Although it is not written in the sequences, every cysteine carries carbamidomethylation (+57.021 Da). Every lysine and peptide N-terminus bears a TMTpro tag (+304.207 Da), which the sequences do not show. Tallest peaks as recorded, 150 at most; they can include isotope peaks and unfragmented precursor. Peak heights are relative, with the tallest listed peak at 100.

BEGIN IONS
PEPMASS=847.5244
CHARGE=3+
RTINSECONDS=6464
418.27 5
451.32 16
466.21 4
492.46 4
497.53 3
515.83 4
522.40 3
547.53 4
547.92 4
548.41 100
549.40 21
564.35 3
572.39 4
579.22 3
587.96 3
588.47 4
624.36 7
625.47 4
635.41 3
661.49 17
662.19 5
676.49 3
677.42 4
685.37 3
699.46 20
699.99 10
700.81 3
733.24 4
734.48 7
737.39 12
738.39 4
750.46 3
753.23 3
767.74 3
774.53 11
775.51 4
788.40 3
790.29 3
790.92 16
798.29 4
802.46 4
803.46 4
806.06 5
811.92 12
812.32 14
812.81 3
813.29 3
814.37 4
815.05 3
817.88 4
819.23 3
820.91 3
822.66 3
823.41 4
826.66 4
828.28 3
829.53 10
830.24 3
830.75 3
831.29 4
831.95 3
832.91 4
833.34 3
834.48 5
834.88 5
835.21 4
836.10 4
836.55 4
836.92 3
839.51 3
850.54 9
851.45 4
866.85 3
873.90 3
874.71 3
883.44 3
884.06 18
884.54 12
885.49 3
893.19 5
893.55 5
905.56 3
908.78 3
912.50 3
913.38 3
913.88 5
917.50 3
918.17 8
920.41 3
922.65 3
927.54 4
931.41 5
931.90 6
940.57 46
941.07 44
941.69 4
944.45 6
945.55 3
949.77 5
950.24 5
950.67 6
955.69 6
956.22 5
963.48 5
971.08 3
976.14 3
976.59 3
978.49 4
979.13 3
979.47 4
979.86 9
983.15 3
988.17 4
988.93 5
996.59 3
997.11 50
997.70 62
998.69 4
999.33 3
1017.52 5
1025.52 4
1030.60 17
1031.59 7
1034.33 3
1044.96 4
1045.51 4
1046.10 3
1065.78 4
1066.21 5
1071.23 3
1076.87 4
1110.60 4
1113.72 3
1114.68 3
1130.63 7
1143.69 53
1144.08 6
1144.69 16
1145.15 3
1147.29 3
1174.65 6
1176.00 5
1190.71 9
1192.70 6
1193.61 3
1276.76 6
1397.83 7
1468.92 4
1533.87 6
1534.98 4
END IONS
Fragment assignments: 418.27 b1, 451.32 y1, 699.46 b7++, 829.53 b9++, 997.11 y9++, 1030.60 y3, 1031.59 y3 isotope, 1143.69 y4, 1397.83 b7
Proposed peptide: IMEETGKIFKK
How sure: very strong
Mods: only the fixed ones | Chemical formula: C92[13C]28H202N18[15N]8O29S | Precursor mass error: -1.6 ppm | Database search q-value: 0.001 | Protein's organism: Homo sapiens | Observed mass: 2539.551 Da

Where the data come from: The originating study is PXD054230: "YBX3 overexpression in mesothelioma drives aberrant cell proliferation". Species: Homo sapiens. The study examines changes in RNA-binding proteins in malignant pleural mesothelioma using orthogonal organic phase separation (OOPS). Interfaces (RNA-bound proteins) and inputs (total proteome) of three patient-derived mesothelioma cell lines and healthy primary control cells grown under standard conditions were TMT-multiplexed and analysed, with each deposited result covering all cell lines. Sample conditions: material: cultured cells; mixed conditions: mesothelioma patient-derived cell lines 7T, 8T, 13T and healthy primary control cells. The protease here was trypsin. The peptide ions were fragmented by CID; the mass spectrometer was Orbitrap Fusion Lumos. Fragment tolerance: 0.5 m/z.